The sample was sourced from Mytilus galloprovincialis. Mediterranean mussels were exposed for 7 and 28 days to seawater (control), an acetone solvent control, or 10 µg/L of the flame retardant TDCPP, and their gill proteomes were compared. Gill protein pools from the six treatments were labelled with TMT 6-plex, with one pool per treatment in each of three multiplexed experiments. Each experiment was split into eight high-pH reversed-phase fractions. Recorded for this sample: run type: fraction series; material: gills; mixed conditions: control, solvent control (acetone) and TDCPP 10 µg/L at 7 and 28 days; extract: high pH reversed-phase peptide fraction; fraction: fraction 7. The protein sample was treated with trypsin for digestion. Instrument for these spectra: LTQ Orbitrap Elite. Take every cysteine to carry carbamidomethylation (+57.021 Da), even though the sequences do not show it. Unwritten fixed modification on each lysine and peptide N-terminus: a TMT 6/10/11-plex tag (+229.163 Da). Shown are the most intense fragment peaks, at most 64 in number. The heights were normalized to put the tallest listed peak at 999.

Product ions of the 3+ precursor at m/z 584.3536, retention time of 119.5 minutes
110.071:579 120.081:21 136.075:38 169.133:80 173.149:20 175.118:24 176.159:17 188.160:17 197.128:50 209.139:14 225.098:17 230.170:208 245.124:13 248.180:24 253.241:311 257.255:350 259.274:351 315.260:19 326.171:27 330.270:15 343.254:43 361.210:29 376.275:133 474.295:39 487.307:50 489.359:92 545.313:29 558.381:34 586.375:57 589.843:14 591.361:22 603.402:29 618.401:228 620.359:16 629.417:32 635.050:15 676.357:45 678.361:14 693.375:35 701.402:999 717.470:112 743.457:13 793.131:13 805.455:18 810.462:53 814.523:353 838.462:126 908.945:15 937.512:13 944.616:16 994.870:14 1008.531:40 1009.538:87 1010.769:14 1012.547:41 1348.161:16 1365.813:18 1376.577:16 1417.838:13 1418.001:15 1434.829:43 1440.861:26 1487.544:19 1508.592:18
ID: ISGVDHVPVELK
Conf.: secure, 99%
Alternatives: -
PTMs: only the fixed ones
Elemental formula: C74[13C]8H137N17[15N]2O22
Theoretical neutral mass: 1750.0395 Da
Precursor mass error: -0.3 ppm
Explained intensity: 62%
Bonds covered: 10 of 11
Protein: Uncharacterized protein (MGAL_10B009474, A0A8B6FAK8)
Organism: Mytilus galloprovincialis
Measured neutral mass: 1750.039 Da
Stretches of unproven order: S2-G3
Peak identities:
110.071 579 imm H
120.081 21 ?
136.075 38 ?
169.133 80 int. VP-CO
173.149 20 ?
175.118 24 ?
176.159 17 ?
188.160 17 ?
197.128 50 int. VP
209.139 14 ?
225.098 17 ?
230.170 208 whole tag
245.124 13 ?
248.180 24 ?
253.241 311 ?
257.255 350 ?
259.274 351 ?
315.260 19 a1
326.171 27 int. PVE
330.270 15 ?
343.254 43 b1
361.210 29 ?
376.275 133 y1
474.295 39 ?
487.307 50 b3
489.359 92 y2
545.313 29 ?
558.381 34 a4
586.375 57 b4
589.843 14 ?
591.361 22 ?
603.402 29 ?
618.401 228 y3
620.359 16 ?
629.417 32 ?
635.050 15 ?
676.357 45 ?
678.361 14 ?
693.375 35 ?
701.402 999 b5
717.470 112 y4
743.457 13 ?
793.131 13 ?
805.455 18 ?
810.462 53 a6
814.523 353 y5
838.462 126 b6
908.945 15 ?
937.512 13 ?
944.616 16 ?
994.870 14 ?
1008.531 40 ?
1009.538 87 ?
1010.769 14 ?
1012.547 41 ?
1348.161 16 ?
1365.813 18 ?
1376.577 16 ?
1417.838 13 ?
1418.001 15 ?
1434.829 43 ?
1440.861 26 ?
1487.544 19 ?
1508.592 18 ?